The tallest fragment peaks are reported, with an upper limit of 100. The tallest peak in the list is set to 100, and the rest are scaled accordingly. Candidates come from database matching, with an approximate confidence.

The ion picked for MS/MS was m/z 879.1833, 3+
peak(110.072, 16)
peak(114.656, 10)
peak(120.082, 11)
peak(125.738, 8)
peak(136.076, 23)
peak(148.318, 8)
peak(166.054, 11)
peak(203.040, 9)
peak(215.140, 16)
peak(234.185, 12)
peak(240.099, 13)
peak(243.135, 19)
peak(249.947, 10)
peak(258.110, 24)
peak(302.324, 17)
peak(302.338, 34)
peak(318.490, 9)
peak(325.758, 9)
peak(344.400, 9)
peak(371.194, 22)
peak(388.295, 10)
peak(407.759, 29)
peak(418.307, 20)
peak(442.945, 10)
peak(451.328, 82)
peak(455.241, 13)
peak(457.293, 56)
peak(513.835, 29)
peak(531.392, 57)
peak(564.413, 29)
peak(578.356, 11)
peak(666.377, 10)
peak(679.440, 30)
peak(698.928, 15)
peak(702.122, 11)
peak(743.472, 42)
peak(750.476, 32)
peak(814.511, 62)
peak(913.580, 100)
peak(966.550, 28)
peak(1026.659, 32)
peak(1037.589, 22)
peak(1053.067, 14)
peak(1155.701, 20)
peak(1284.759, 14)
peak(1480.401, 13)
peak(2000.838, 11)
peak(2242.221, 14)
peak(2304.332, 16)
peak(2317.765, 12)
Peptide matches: {"[TMTpro]-LLPDAVLEQLTTASEADIK[TMTpro]": "99%"}
Mods: a TMTpro tag on the N-terminus and a TMTpro tag on K19
Precursor mass error: +11.5 ppm
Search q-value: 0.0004
Protein: U3 small nucleolar RNA-associated protein NOL7 (Nol7, Q9D7Z3)
Taxon: Mus musculus
Observed mass: 2634.528 Da
Residues the ladder does not order: P3-D4, Q9-T12, S14-E15
Assigned peaks: 451.328 is y1; 564.413 is y2; 679.440 is y3; 750.476 is y4; 966.550 is y6; 1037.589 is y7; 1053.067 is y17(2+); 418.307 is b1; 531.392 is b2; 743.472 is b4; 814.511 is b5; 913.580 is b6; 1026.659 is b7; 1155.701 is b8; 215.140 is internal LT; 240.099 is internal EQ-H2O; 243.135 is internal LE; 258.110 is internal EQ

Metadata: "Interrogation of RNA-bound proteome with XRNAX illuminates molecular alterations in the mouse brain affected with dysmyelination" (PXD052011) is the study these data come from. Taxon: Mus musculus. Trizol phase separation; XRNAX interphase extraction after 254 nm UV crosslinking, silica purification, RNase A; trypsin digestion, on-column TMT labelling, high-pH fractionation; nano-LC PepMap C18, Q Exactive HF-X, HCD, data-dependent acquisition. Sample details: material: whole brain. Protein digestion was performed with trypsin. MS2 spectra: HCD, acquired on Q Exactive HF-X.